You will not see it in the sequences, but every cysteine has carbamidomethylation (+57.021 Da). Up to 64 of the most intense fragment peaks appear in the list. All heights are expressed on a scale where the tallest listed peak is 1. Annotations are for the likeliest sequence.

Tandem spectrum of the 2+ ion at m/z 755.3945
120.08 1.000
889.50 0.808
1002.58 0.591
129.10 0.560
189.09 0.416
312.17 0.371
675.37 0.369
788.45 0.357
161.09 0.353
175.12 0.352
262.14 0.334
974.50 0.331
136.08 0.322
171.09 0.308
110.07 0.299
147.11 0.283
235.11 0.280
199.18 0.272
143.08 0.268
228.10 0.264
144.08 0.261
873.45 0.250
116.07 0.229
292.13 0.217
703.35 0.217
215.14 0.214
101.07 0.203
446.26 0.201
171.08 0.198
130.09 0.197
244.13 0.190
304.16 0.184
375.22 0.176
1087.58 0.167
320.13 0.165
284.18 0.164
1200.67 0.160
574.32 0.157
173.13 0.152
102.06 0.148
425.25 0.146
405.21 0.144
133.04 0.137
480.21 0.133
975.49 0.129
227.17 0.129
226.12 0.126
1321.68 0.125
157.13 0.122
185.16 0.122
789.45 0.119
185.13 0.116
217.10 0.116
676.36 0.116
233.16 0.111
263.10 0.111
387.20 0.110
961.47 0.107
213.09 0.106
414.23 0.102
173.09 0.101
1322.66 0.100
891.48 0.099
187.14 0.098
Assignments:
ion	m/z
y1	147.11
y2	262.14
y3	375.22
y4	446.26
y5	574.32
y6	675.37
y7	788.45
y8	889.50
y9	1002.58
y12	1321.68
b2	189.09
y1-H2O	129.10
y1-NH3	130.09
y2-H2O	244.13
b2-H2O	171.08
b3-H2O	228.10
a2	161.09
internal-AI-CO	157.13
internal-AI	185.13
internal-LT-CO	187.14
internal-LT	215.14
internal-N[Deamidated]F-CO	235.11
internal-N[Deamidated]F	263.10
internal-GN[Deamidated]F	320.13
internal-LTQA	414.23
Q immonium	101.07
F immonium	120.08
Suggested sequence: STGN[Deamidated]FLTLTQAIDK 0.99
Mods: deamidation on N4
Chemical formula: C66H108N16O24
Monoisotopic mass: 1508.7722 Da
Protein's organism: Homo sapiens
Measured neutral mass: 1508.774 Da

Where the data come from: The sample was taken from Homo sapiens. Recorded for this sample: strain: primary erythroid progenitor (CFU-E) cells; material: whole cell lysate; clinical group: healthy donor; treatment: unstimulated, growth factor deprived; method: label-free LC-MS/MS, Q Exactive. Enzymatic digestion was performed using trypsin. Frag. method: HCD.